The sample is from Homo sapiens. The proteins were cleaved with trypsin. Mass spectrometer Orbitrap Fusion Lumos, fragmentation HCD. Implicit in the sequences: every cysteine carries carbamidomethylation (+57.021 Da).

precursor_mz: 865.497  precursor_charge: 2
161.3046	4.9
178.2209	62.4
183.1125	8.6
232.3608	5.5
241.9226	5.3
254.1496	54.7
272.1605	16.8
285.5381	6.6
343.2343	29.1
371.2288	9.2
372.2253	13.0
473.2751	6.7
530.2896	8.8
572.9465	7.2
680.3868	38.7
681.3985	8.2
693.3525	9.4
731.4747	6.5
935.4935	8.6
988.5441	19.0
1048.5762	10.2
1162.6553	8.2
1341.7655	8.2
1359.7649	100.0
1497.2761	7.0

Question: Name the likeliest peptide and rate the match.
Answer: VTAVPTLLK[+114.0429]YGTPQK
Estimated probability: 0.99
Runners-up: none

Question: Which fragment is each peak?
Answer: 183.11 is b2-18; 254.15 is b3-18; 272.16 is b3; 343.23 is a4; 371.23 is b4; 372.23 is y3; 473.28 is y4; 530.29 is y5; 680.39 is y11^2; 693.35 is y6; 935.49 is y7; 1048.58 is y8; 1359.76 is y11

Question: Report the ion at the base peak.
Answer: m/z 1359.7649: y11, the last 11 residues (PTLLKYGTPQK), charge 1+.